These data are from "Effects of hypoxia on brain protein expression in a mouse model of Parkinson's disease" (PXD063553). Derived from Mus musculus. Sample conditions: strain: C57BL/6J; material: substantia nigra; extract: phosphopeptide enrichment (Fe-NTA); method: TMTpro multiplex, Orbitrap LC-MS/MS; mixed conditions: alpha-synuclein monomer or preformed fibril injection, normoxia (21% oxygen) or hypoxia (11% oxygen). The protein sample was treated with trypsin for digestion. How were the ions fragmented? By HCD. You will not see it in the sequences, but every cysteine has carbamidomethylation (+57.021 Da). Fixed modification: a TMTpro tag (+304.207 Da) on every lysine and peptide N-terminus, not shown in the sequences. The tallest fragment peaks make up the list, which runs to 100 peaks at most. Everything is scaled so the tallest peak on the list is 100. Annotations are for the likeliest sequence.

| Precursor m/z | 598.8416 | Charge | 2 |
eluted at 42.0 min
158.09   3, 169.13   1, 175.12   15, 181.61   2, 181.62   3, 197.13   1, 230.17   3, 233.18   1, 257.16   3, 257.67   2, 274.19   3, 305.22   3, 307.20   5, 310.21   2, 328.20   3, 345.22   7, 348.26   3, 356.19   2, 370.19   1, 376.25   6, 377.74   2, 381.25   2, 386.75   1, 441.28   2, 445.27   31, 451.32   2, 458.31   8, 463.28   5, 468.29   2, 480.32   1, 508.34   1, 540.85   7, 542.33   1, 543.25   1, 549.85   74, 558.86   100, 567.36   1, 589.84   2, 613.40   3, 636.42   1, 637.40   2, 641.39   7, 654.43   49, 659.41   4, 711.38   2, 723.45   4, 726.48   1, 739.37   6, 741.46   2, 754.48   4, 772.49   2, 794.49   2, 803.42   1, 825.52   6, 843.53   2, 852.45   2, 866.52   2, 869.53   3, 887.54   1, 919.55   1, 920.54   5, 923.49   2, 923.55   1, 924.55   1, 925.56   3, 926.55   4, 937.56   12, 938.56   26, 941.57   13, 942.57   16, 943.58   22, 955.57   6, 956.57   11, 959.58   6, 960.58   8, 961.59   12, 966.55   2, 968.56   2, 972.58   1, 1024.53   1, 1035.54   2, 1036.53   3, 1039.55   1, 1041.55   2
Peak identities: {"175.12": "y1", "274.19": "y2", "345.22": "y3", "458.31": "y4", "654.43": "y6", "376.25": "b1", "543.25": "b2", "739.37": "b4", "852.45": "b5", "923.49": "b6", "158.09": "y1-17", "257.16": "y2-17", "328.20": "y3-17", "441.28": "y4-17", "637.40": "y6-17", "723.45": "y7-98", "803.42": "y7-18", "445.27": "b2-98", "542.33": "b3-98", "641.39": "b4-98", "754.48": "b5-98", "825.52": "b6-98", "348.26": "a1", "711.38": "a4", "549.85": "prec-98^2", "589.84": "prec-18^2", "169.13": "int(PV-28)", "197.13": "int(PV)", "310.21": "int(PVL)", "381.25": "int(PVLA)", "480.32": "int(PVLAV)", "305.22": "tag ion"}
Sequence: AS[Phospho]PVLAVR [near certain, 99%]
Modified residues: phosphorylation on S2
Molecular formula: C44[13C]7H91N12[15N]2O16P
Theoretical neutral mass: 1195.6651 Da
Bonds covered: 6 of 7
Protein match: Striated muscle-specific serine/threonine-protein kinase (Speg, Q62407)
Residues whose order the peaks leave open: P3-V4